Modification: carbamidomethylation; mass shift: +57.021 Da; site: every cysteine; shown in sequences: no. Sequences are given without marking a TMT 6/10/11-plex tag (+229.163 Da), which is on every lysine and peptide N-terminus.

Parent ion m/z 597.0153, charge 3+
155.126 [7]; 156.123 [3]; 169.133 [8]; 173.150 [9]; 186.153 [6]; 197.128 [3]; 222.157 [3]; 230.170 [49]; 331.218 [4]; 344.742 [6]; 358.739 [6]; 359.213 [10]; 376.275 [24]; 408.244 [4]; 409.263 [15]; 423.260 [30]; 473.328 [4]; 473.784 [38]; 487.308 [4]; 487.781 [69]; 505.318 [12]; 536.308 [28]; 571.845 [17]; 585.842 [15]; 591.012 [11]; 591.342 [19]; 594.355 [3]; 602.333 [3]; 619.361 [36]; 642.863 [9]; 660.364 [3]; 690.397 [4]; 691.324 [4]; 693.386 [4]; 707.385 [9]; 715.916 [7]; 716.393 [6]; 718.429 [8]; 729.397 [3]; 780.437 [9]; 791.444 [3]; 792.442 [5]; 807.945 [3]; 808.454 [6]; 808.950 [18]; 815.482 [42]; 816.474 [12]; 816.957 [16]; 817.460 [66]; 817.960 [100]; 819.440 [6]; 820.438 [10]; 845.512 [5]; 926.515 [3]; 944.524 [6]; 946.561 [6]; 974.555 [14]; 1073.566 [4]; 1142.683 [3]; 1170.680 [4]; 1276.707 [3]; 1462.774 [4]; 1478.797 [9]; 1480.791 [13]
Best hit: EKEEPVNEK (99%)
Molecular formula: C70[13C]12H136N15[15N]3O25 | Calculated mass: 1788.0238 Da | Mass error: +0.2 ppm | Matched intensity: 52% | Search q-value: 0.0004 | Source protein: AFG3 like matrix AAA peptidase subunit 2 (Afg3l2, F1LN92) | Species: Rattus norvegicus | Residues the ladder does not order: none
Identified fragments:
b4 2+	487.78
intact tag	230.17
y5	815.48
y3	619.36
b3 2+	423.26
b5 2+	536.31
y1	376.28
prec-NH3 3+	591.34
b6 2+	585.84
b4	974.56
y2	505.32
prec-H2O 3+	591.01
b1	359.21
b7 2+	642.86
b8 2+	707.39
y4	718.43
PV-CO internal	169.13
y8 2+	715.92
y6	944.52
b2 2+	358.74
a4	946.56
b3	845.51
y5 2+	408.24
a1	331.22
y2-H2O	487.31
b6	1170.68
y7	1073.57
y3-NH3	602.33
a6	1142.68
y6-H2O	926.52
PV internal	197.13

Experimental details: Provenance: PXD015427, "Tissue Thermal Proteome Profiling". Species sampled: Rattus norvegicus. Digestion of the proteins employed trypsin. Precursors were fragmented using HCD; instrument: Q Exactive.